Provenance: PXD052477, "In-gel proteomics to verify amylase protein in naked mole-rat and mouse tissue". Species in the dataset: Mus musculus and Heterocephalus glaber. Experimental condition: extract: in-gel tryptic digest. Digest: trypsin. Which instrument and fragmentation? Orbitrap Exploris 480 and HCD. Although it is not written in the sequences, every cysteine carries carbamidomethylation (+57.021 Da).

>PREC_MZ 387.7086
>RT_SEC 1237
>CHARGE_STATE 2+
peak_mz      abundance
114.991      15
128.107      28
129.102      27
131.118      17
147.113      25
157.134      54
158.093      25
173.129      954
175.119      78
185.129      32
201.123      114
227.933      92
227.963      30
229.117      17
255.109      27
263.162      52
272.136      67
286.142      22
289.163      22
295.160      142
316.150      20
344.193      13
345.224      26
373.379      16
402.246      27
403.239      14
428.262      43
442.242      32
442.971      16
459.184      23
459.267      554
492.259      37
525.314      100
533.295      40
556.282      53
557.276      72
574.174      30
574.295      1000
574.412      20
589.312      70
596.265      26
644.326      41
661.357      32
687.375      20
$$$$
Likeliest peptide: SLDGLNR
P(correct): 50%
Competing matches: SIDGINR (50%)
I/L variants: identical fragment masses.
Neutral mass: 773.403 Da
Peak annotations under the best match:
158.093	y1-NH3
173.129	a2
175.119	y1
201.123	b2
229.117	int(LD)
272.136	y2-NH3
286.142	int(LDG)
289.163	y2
316.150	b3
344.193	y6++
402.246	y3
442.242	y4-NH3
459.267	y4
556.282	y5-H2O
574.295	y5
687.375	y6